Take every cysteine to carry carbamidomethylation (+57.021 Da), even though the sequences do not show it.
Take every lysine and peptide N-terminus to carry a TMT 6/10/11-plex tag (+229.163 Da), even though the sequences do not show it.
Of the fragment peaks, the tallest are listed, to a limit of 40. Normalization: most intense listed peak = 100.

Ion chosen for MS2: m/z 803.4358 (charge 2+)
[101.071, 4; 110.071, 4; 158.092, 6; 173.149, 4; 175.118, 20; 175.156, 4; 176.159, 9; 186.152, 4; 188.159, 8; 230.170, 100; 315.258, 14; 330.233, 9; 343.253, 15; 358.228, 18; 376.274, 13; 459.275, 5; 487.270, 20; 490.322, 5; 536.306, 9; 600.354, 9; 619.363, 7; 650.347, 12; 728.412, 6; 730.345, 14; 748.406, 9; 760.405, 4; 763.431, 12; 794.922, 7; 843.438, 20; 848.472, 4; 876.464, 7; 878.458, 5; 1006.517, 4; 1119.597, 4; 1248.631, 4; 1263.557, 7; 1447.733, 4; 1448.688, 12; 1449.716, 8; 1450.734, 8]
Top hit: QELQDINCK, 99%
Modified residues: only the fixed ones
Molecular formula: C62[13C]8H118N16[15N]2O22S
Monoisotopic mass: 1604.8598 Da
Explained intensity: 59%
Cleavages seen: 8 of 8
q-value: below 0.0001
Organism: Mus musculus
Precursor neutral mass: 1604.857 Da
Order not shown by the fragments: none
Peak annotations: 101.071 -> immonium Q, 230.170 -> intact tag, 330.233 -> a_1, 358.228 -> b_1, 376.274 -> y_1, 459.275 -> a_2, 487.270 -> b_2, 536.306 -> y_2, 600.354 -> b_3, 650.347 -> y_3, 728.412 -> b_4, 763.431 -> y_4, 794.922 -> p-NH3++, 843.438 -> b_5, 878.458 -> y_5, 1006.517 -> y_6, 1119.597 -> y_7, 1248.631 -> y_8

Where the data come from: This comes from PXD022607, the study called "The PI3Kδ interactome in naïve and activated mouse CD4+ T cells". Organism(s): Mus musculus. The sample: material: CD4+ T cell blasts; extract: streptavidin affinity purification; mixed: p110δ-AviTag vs control pull-down, unstimulated vs TCR-stimulated. Digest: trypsin. Note that the data were acquired on Q Exactive Plus with HCD fragmentation.